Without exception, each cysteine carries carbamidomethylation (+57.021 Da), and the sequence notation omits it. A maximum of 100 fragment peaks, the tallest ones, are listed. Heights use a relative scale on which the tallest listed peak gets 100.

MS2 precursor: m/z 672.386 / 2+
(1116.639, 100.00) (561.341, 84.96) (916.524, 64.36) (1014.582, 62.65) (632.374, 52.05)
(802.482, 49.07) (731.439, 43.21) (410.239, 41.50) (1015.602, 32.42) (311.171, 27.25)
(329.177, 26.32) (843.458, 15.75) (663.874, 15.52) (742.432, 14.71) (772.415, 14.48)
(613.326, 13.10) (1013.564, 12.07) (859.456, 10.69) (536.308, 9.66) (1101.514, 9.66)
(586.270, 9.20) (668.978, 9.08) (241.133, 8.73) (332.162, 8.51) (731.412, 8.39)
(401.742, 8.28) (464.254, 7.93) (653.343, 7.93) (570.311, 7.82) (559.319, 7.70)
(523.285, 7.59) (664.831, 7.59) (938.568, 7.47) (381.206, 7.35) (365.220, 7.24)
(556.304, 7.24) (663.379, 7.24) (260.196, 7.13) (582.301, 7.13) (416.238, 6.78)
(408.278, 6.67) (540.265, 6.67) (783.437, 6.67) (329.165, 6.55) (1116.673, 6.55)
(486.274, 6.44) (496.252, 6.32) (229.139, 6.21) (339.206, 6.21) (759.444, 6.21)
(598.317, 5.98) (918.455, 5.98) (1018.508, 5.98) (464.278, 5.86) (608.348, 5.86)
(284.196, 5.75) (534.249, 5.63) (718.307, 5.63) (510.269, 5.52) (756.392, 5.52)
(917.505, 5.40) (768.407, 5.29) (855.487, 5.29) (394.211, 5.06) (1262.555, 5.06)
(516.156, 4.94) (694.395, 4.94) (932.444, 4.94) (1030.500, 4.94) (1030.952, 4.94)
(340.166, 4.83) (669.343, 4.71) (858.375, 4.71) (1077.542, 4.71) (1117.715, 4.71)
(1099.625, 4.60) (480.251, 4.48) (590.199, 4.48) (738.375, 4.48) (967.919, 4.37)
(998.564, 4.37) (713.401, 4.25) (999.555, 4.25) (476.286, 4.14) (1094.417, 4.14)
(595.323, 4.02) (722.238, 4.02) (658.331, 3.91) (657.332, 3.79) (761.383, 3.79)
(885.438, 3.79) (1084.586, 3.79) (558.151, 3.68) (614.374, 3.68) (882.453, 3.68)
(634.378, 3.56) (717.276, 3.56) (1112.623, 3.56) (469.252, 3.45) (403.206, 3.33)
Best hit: NITVNAVAPGFIK (99%)
Modified residues: none | Calculated monoisotopic mass: 1342.7609 Da | Share of listed intensity explained: 53% | Protein match: 3-oxoacyl-[acyl-carrier protein] reductase (SAMN05444388_101842, A0A1M6Q024) | Organism: Flavobacterium johnsoniae | Measured neutral mass: 1342.757 Da | Order taken from the database: N1-I2, G10-F11, I12-K13
Assignments: 260.196 (y2), 311.171 (b3-18), 329.177 (b3), 401.742 (y8^2), 410.239 (b4-18), 464.278 (y4), 561.341 (y5), 595.323 (b6-18), 613.326 (b6), 632.374 (y6), 663.379 (parent-18^2), 663.874 (parent-17^2), 694.395 (b7-18), 731.439 (y7), 783.437 (b8), 802.482 (y8), 916.524 (y9), 998.564 (y10-17), 1015.602 (y10), 1084.586 (b11), 1099.625 (y11-17), 1116.639 (y11)

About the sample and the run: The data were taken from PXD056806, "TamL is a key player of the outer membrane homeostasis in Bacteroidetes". Organism(s): Flavobacterium johnsoniae. The sample: medium: CYE medium. Enzyme used for proteolysis: trypsin. The mass spectrometer used for acquisition was timsTOF Pro.